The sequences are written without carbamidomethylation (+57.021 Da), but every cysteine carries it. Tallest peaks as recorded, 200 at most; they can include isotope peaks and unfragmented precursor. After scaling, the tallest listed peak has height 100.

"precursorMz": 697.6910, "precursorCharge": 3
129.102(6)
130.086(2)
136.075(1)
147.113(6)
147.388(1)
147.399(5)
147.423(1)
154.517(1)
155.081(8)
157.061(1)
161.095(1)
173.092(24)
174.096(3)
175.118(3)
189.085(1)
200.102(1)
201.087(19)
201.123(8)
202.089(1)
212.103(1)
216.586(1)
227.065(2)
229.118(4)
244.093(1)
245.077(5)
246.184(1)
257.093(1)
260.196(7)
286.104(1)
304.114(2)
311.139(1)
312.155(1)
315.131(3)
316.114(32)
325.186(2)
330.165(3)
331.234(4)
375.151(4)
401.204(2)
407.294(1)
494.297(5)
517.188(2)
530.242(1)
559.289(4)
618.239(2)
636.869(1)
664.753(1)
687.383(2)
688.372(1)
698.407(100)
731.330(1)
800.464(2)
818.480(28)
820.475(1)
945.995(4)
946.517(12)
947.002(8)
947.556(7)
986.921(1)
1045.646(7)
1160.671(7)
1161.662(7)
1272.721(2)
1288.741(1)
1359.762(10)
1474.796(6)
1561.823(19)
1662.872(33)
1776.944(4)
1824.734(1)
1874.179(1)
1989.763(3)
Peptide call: AEDLTSDAQDVKPNIYALK
Confidence: 99%
Modifications: none; Chemical formula: C91H147N23O33; Monoisotopic mass: 2090.0532 Da; Cleavages seen: 14 of 18; Protein match: Forkhead box protein P1 isoform X1 (LOC113495559, A0A7E5VP54); Residues: 547-565; Taxon: Trichoplusia ni; Neutral mass: 2090.051 Da
Peak labels: 147.113 y1 +K; 260.196 y2 +L; 331.234 y3 +A; 494.297 y4 +Y; 818.480 y7 +PNI; 1045.646 y9 +VK; 1160.671 y10 +D; 1288.741 y11 +Q; 1359.762 y12 +A; 1474.796 y13 +D; 1561.823 y14 +S; 1662.872 y15 +T; 945.995 y17^2 +DL; 201.087 b2 +AE; 316.114 b3 +D; 530.242 b5 +LT; 129.102 y1-H2O; 130.086 y1-NH3; 173.092 a2; 189.085 internal TS; 200.102 internal AQ; 201.123 internal DL-CO; 212.103 internal PN; 227.065 internal ED-H2O; 229.118 internal DL; 244.093 internal QD; 245.077 internal ED; 286.104 internal TSD-H2O; 304.114 internal TSD; 312.155 internal DLT-H2O; 315.131 internal DAQ; 325.186 internal PNI; 330.165 internal DLT; 375.151 internal TSDA; 559.289 internal PNIYA; 136.075 Y immonium; 174.096 a2+i; 202.089 b2+i

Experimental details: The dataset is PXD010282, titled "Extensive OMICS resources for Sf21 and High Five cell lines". Species in the dataset: Spodoptera frugiperda and Trichoplusia ni. The sample: strain: High Five; material: cells; extract: tryptic peptides, high pH reversed-phase prefractionated; method: MaxQuant Andromeda peak list, HCD FTMS. The enzyme used for digestion was trypsin. Fragment peaks have been charge-reduced to 1+ wherever their charge could be determined.